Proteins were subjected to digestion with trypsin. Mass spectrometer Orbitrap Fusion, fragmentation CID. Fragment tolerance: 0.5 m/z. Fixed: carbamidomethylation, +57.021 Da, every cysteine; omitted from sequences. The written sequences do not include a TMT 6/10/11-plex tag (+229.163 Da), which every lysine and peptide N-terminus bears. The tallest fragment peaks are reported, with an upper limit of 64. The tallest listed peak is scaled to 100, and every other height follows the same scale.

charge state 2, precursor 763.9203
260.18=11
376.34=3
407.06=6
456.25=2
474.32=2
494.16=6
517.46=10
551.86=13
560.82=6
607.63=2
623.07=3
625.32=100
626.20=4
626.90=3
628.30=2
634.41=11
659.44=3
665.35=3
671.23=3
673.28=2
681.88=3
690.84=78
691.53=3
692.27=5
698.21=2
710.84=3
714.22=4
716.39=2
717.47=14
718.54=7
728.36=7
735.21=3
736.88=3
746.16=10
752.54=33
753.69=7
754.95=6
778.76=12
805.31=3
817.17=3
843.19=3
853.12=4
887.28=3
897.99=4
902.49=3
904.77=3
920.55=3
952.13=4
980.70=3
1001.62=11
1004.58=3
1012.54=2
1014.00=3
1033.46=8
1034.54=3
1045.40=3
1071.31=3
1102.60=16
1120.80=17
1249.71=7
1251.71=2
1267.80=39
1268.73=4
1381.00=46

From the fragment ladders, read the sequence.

Converting the precursor at m/z 763.9203 (2+) to neutral mass gives 1525.826 Da.

b ions, from the N-terminus, starting at a proton (1.007):
b2 456.25: +455.24 = perhaps E + P, or L/I + L/I, after taking off the terminal +229.16 (order unknown)
b4 690.84: +234.59 = perhaps A + Y, or F + S, or H + P (order unknown)
b6 920.55: +229.71 = perhaps D + D, or E + T, or M + V (order unknown)
b7 1033.46: +112.91 = L/I
b8 1120.80: +87.34 = S
b9 1267.80: +147.00 = F
b10 1381.00: +113.20 = L/I
Difference between MH+ less water and the last b ion: 127.82 = Q

The steps fix [455.24 Da][234.59 Da][229.71 Da]LSFLQ, where a mass stands for residues that they leave open. L is written for L/I.

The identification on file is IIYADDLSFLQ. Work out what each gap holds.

The gap of 455.24 is [+229.1629]-II, calculated 455.331.
The gap of 234.59 is YA, calculated 234.100.
The gap of 229.71 is DD, calculated 230.054.
Peptide mass: 1525.823 Da (calculated).

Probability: 0.99
Peak annotations: 260.18 = y2, 456.25 = b2, 494.16 = y4, 690.84 = b4, 754.95 = precursor-H2O++, 902.49 = b6-H2O, 920.55 = b6, 1033.46 = b7, 1034.54 = b7 isotope, 1102.60 = b8-H2O, 1120.80 = b8, 1249.71 = b9-H2O, 1267.80 = b9, 1268.73 = b9 isotope, 1381.00 = b10